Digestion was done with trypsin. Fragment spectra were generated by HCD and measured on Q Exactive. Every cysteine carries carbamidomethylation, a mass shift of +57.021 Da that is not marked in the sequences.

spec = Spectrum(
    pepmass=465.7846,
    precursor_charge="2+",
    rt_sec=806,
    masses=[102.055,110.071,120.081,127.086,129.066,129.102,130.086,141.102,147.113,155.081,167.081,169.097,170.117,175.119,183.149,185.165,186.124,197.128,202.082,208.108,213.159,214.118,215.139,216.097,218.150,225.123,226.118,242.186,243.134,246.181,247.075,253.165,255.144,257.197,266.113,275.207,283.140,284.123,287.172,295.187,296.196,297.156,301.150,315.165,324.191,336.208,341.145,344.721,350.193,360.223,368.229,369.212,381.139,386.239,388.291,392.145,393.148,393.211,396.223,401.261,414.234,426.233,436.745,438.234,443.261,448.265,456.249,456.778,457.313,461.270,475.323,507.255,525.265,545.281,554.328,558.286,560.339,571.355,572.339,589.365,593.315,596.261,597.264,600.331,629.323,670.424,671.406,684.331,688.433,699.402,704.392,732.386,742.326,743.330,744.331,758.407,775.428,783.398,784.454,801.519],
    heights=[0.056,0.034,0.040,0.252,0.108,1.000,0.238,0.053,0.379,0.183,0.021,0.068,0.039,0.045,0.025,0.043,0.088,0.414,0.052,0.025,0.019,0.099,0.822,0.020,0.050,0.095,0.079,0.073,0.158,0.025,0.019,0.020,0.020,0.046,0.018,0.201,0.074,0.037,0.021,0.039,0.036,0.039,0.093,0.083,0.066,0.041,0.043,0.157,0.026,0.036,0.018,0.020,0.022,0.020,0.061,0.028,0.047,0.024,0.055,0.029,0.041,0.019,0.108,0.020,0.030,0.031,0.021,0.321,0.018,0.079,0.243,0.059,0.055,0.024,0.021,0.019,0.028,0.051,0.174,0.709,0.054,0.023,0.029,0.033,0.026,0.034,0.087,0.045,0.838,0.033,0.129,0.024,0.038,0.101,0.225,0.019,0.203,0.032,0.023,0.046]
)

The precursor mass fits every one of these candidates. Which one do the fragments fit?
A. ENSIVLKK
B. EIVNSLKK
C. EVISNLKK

Answer: B
A count of matched b and y ions gives 6 for A, 13 for B and 8 for C.

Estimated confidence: high, 99%
Annotation: y1 (147.113), y2 (275.207), y3 (388.291), y4 (475.323), y5 (589.365), y5(2+) (295.187), y6 (688.433), y6(2+) (344.721), y7 (801.519), y7(2+) (401.261), b2 (243.134), b4 (456.249), b7 (784.454), y1-H2O (129.102), y1-NH3 (130.086), y2-H2O (257.197), y4-H2O (457.313), y5-H2O (571.355), y5-NH3 (572.339), y6-H2O (670.424), y6-NH3 (671.406), y6-NH3(2+) (336.208), b2-H2O (225.123), b3-H2O (324.191), b4-H2O (438.234), b5-H2O (525.265), a1 (102.055), a2 (215.139), prec-H2O(2+) (456.778), internal IV-CO (185.165), internal VN-CO (186.124), internal NS (202.082), internal IV (213.159), internal VN (214.118), internal LK (242.186), internal VNS-H2O (283.140), internal NSL-H2O (297.156), internal VNS (301.150), internal NSL (315.165), internal IVNS (414.234), internal NSLK (443.261)